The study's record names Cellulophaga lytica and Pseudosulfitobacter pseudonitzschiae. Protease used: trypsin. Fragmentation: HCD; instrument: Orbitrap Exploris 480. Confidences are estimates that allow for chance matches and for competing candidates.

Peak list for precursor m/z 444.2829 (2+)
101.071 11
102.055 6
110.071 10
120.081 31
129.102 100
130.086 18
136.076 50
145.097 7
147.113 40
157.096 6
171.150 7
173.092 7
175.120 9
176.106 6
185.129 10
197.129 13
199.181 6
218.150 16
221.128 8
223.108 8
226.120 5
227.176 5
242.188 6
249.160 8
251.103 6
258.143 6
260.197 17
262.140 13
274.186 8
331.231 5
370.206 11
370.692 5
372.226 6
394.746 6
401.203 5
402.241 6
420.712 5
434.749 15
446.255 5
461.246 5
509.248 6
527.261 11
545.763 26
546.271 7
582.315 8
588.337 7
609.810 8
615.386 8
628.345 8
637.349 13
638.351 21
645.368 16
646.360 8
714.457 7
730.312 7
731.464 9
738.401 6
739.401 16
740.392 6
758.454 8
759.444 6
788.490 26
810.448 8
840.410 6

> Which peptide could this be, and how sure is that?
{"VGTEILKK": "85%"}

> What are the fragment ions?
imm E (102.055), a2 (129.102), y1-NH3 (130.086), y1 (147.113), b2 (157.096), b3 (258.143), y7^2+ (394.746), GTEI internal (401.203), y6 (731.464), y7 (788.490)

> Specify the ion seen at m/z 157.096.
Identity of m/z 157.096: b2 - the first 2 residues (VG), charge 1+.

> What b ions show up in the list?
b2 and b3.